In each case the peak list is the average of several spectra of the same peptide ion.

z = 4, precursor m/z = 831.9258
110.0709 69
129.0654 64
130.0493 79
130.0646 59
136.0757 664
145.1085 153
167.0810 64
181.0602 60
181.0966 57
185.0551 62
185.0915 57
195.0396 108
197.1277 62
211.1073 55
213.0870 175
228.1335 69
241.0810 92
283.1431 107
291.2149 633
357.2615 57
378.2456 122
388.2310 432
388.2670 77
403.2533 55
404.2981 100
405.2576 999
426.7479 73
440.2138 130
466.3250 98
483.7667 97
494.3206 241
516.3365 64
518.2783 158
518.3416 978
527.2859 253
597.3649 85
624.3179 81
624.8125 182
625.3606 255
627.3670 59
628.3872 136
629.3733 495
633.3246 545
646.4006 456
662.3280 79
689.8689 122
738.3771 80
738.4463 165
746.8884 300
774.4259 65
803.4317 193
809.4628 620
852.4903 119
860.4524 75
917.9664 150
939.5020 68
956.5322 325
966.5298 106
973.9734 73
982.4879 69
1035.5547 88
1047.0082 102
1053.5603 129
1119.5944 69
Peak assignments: 291.2149 is y1 +K(itraq4); 405.2576 is y2 +N; 518.3416 is y3 +I; 646.4006 is y4 +Q; 809.4628 is y5 +Y; 956.5322 is y6 +F; 1119.5944 is y7 +Y; 357.2615 is b2 +(itraq4)-VI; 494.3206 is b3 +H; 625.3606 is b4 +M; 738.4463 is b5 +L; 852.4903 is b6 +N; 426.7479 is b6^2; 966.5298 is b7 +N; 483.7667 is b7^2; 1053.5603 is b8 +S; 527.2859 is b8^2; 633.3246 is b10^2 +PD; 689.8689 is b11^2 +L; 746.8884 is b12^2 +N; 803.4317 is b13^2 +I; 860.4524 is b14^2 +N; 917.9664 is b15^2 +D; 982.4879 is b16^2 +E; 1047.0082 is b17^2 +E; 388.2310 is y2-NH3; 628.3872 is y4-H2O; 629.3733 is y4-NH3; 939.5020 is y6-NH3; 1035.5547 is b8-H2O; 518.2783 is b8-H2O^2; 624.3179 is b10-H2O^2; 624.8125 is b10-NH3^2; 738.3771 is b12-NH3^2; 466.3250 is a3; 597.3649 is a4; 167.0810 is internal SP-H2O; 185.0915 is internal SP; 213.0870 is internal PD; 228.1335 is internal LN; 440.2138 is internal PDLN; 110.0709 is Imm-H; 136.0757 is Imm-Y; 145.1085 is intact tag
Suggested sequence: (itraq4)-VIHMLNNSPDLNINDEELYFYQINK(itraq4)
Probability correct: 0.99
Formula: C144[13C]6H230N36[15N]2O45S
Matched intensity: 87%
Residues whose order the peaks leave open: V1-I2, P9-D10

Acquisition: Species of origin: Plasmodium falciparum. Fragmentation used: HCD.